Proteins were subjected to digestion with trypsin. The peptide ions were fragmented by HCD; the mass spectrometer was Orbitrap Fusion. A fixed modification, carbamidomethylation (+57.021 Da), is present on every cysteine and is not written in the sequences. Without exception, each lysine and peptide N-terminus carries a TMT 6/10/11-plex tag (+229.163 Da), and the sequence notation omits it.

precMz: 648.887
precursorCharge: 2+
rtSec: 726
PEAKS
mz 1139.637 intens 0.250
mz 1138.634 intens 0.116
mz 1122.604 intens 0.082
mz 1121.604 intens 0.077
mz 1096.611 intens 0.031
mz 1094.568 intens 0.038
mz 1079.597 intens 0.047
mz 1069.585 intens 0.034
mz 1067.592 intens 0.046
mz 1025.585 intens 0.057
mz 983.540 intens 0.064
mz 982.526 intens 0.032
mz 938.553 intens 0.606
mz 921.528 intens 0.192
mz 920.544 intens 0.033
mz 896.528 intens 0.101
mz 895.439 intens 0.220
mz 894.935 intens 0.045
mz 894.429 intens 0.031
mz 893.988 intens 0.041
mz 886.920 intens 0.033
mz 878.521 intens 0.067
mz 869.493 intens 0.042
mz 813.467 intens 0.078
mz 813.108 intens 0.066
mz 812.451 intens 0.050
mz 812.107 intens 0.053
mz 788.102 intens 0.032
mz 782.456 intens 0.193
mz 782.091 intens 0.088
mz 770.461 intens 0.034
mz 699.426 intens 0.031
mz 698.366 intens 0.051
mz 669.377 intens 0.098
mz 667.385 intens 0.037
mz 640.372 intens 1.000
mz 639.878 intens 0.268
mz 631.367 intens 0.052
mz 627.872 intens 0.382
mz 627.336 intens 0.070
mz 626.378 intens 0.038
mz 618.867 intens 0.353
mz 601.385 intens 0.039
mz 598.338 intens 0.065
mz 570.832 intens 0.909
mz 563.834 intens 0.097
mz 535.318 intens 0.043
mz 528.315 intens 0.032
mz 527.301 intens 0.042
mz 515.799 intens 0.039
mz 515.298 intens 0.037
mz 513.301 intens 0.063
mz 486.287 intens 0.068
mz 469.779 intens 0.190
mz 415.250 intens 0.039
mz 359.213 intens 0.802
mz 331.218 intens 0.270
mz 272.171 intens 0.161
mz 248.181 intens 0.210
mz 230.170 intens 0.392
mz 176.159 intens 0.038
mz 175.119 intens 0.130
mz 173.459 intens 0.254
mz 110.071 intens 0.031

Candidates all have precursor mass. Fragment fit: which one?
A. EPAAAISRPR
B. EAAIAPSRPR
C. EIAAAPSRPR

A (EPAAAISRPR).

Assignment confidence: 99%
Assigned peaks:
mz,ion
175.119,y1
230.170,cleaved tag
272.171,y2
331.218,a1
359.213,b1
469.779,y9++
513.301,b8++
515.298,y4
527.301,b3
598.338,b4
639.878,precursor-H2O++
640.372,precursor-NH3++
669.377,b5
699.426,y6
770.461,y7
782.456,b6
869.493,b7
920.544,y9-H2O
921.528,y9-NH3
938.553,y9
1025.585,b8